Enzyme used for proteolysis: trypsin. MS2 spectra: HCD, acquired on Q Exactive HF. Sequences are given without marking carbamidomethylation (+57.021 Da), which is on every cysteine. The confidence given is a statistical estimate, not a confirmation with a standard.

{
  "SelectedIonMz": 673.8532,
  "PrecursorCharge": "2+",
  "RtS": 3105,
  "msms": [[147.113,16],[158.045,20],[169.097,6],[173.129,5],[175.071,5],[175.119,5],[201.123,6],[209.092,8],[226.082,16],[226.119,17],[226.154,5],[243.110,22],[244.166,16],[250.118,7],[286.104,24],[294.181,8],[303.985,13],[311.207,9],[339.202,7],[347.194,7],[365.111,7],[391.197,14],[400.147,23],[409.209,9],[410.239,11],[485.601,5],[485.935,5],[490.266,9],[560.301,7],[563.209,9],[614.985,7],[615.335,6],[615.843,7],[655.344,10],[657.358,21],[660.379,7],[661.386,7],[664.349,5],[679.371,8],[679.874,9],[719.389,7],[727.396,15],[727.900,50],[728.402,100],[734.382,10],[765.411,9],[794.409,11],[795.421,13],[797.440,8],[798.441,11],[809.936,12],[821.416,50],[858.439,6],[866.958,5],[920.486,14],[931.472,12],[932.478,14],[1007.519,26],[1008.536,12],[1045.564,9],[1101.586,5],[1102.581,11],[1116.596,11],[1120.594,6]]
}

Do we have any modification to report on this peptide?
No, there is none to report.

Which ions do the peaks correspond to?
{"y(1)": 147.113, "y(6)": 734.382, "y(7)": 821.416, "y(8)": 920.486, "y(9)": 1007.519, "y(10)": 1120.594, "y(10)-18": 1102.581, "b(2)-18": 209.092, "b(4)-18": 409.209}

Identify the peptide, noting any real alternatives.
1. EPISVSSQQMLK	high

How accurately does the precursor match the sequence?
The calculated m/z is 673.8529, so the error is +0.5 ppm.